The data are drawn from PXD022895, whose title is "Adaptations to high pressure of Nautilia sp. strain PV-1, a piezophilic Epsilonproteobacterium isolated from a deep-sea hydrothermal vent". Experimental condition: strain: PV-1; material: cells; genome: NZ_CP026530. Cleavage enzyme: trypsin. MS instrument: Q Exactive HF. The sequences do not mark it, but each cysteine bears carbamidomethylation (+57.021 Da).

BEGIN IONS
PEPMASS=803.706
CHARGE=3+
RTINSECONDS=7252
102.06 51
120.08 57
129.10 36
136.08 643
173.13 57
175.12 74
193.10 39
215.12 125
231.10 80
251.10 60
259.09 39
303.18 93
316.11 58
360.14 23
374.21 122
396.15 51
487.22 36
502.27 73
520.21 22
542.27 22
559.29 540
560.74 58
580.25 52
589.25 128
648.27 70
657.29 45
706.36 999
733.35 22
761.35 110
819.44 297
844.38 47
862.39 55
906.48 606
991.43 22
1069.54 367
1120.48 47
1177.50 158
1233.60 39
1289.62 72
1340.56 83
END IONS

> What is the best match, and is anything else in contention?
M[+15.9949]DKEQLTEEGYYSIFGQAGAR
Posterior probability: 99%

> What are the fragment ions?
y7 = 706.36, imm Y = 136.08, y9 = 906.48, y6 = 559.29, y10 = 1069.54, y8 = 819.44, b10 = 1177.50, b10++ = 589.25, y4 = 374.21, b6 = 761.35, y3 = 303.18, b11 = 1340.56, internal TE = 231.10, y1 = 175.12, y5 = 502.27, y12 = 1289.62, b5 = 648.27, internal YS = 251.10, b9++ = 560.74, internal EEG = 316.11, imm F = 120.08, b7 = 862.39, b10-H2O++ = 580.25, imm E = 102.06, b9 = 1120.48, b7-H2O = 844.38, internal EE = 259.09, b8-H2O++ = 487.22, internal TEE = 360.14, y6-NH3 = 542.27, a6 = 733.35, b8 = 991.43, b4 = 520.21